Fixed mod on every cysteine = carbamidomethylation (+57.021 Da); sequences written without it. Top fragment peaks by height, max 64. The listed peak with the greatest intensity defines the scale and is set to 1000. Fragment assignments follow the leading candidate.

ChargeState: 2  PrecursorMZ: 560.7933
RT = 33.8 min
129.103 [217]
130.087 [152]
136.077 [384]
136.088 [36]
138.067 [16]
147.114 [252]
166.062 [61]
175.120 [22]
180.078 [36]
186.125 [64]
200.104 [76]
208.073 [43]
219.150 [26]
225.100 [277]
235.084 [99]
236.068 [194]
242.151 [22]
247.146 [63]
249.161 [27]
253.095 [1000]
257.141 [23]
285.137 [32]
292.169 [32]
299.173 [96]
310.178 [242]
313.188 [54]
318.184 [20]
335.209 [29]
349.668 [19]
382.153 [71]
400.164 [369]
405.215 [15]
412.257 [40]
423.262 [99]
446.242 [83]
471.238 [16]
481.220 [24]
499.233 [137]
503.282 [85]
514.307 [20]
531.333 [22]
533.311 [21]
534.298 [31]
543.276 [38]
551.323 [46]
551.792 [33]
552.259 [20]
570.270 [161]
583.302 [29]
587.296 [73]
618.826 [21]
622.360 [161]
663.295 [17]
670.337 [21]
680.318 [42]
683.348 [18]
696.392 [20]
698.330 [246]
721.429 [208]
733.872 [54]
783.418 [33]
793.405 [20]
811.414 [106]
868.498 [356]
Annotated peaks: 147.114 = y1 +K; 310.178 = y2 +Y; 423.262 = y3 +L; 551.323 = y4 +Q; 622.360 = y5 +A; 721.429 = y6 +V; 868.498 = y7 +F; 503.282 = y8++ +H; 253.095 = b2 +DH; 400.164 = b3 +F; 499.233 = b4 +V; 570.270 = b5 +A; 698.330 = b6 +Q; 349.668 = b6++; 811.414 = b7 +L; 129.103 = y1-H2O; 130.087 = y1-NH3; 292.169 = y2-H2O; 533.311 = y4-H2O; 534.298 = y4-NH3; 235.084 = b2-H2O; 382.153 = b3-H2O; 481.220 = b4-H2O; 552.259 = b5-H2O; 680.318 = b6-H2O; 793.405 = b7-H2O; 225.100 = a2; 471.238 = a4; 670.337 = a6; 783.418 = a7; 551.792 = precursor-H2O++; 200.104 = internal AQ; 219.150 = internal FV-CO; 242.151 = internal QL; 247.146 = internal FV; 257.141 = internal HF-CO; 285.137 = internal HF; 299.173 = internal VAQ; 313.188 = internal AQL; 318.184 = internal FVA; 405.215 = internal QLY; 412.257 = internal VAQL; 446.242 = internal FVAQ; 136.077 = imm(Y)
Top candidate: DHFVAQLYK (secure)
Modified residues: none | Elemental formula: C53H77N13O14 | Bonds covered: 8 of 8 | Protein: AT-rich interactive domain-containing protein 4A isoform X2 (LOC113504862, A0A7E5WQX1) | Taxon: Trichoplusia ni

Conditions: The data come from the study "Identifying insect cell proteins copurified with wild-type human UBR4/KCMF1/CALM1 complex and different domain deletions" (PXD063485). The specimen is from Trichoplusia ni. Digestion: trypsin. Tandem mass spectra were obtained on Orbitrap Exploris 480 by means of HCD fragmentation.